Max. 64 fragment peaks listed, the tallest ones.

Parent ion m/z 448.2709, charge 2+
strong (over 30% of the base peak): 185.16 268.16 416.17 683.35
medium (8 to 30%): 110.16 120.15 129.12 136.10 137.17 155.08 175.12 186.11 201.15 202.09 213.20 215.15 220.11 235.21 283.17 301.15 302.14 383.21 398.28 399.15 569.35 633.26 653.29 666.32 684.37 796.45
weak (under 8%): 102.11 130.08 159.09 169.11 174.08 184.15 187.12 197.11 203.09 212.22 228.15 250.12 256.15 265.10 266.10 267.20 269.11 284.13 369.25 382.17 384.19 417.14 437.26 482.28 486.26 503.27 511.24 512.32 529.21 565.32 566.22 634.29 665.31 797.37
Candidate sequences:
  VINSVDIK(+8) (firm)
Modified residues: a heavy SILAC label on K8 | Chemical formula: C33[13C]6H70N8[15N]2O13 | Monoisotopic mass: 894.5266 Da | Mass error: +0.7 ppm | Bonds covered: 7 of 7 | Species: Homo sapiens | Order taken from the database: none
Fragment assignments: y1-H2O = 137.17, y1 = 155.08, a2 = 185.16, b2 = 213.20, y2-H2O = 250.12, y2 = 268.16, y3 = 383.21, y3 M+1 = 384.19, y4 = 482.28, y5 = 569.35, y6-H2O = 665.31, y6-NH3 = 666.32, y6 = 683.35, y6 M+1 = 684.37, y7 = 796.45, y7 M+1 = 797.37

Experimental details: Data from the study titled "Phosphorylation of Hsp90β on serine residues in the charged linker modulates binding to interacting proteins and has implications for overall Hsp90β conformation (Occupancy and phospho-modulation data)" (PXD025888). organism=Homo sapiens. MS instrument: Orbitrap Fusion. Fragments were measured at unit resolution, so match them within 0.5 m/z.